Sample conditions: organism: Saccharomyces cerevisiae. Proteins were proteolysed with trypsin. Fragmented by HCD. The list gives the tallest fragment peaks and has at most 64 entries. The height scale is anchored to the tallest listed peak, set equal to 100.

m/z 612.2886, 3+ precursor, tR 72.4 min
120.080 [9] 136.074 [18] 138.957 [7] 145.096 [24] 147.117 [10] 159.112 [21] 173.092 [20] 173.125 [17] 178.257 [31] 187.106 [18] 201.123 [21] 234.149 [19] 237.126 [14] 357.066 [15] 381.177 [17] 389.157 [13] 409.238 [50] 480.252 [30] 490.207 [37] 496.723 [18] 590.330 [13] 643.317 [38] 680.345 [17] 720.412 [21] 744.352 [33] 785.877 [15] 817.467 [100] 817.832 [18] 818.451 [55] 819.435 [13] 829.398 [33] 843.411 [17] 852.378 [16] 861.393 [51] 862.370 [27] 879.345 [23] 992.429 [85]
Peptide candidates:
#1 LSEERDFDVTYVM(ox)SK: firm
Precursor mass error: -0.8 ppm
Bonds covered: 8 of 14
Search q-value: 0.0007
Precursor neutral mass: 1833.844 Da
Residues the ladder does not order: E3-D8, S14-K15
Peaks accounted for: imm F = 120.080; imm Y = 136.074; b2 = 201.123; y2 = 234.149; y3 = 381.177; y4 = 480.252; b8++ = 496.723; y5 = 643.317; y6 = 744.352; y14-CH4SO++ = 829.398; y14-H2O++ = 852.378; y14++ = 861.393; b8 = 992.429